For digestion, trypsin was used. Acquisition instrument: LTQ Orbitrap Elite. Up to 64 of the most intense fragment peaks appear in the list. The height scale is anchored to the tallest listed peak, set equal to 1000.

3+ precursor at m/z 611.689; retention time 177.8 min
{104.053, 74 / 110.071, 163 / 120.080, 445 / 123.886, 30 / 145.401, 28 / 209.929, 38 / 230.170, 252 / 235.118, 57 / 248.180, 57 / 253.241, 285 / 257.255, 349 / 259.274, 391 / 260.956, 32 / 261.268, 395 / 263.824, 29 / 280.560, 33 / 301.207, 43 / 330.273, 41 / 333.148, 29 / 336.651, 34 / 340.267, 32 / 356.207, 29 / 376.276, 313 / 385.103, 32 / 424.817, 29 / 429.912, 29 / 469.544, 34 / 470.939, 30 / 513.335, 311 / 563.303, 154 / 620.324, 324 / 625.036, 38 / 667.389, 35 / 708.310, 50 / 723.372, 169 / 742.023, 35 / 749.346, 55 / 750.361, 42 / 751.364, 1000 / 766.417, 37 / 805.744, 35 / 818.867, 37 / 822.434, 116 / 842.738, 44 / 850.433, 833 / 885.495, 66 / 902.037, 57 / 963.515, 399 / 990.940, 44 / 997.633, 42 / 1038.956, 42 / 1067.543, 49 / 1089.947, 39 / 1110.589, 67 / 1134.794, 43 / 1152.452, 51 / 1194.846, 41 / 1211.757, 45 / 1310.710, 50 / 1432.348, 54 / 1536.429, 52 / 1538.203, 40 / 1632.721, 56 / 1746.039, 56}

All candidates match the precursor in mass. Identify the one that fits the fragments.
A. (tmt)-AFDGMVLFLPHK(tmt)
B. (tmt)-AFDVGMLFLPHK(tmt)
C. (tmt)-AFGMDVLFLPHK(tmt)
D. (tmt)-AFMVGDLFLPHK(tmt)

The answer is A.

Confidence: 0.99
Ions assigned: 751.364 b5, 850.433 b6, 120.080 imm. F, 963.515 b7, 620.324 b4, 376.276 y1, 513.335 y2, 230.170 cleaved tag, 723.372 a5, 110.071 imm. H, 563.303 b3, 822.434 a6, 104.053 imm. M, 1110.589 b8, 235.118 PH internal, 301.207 b1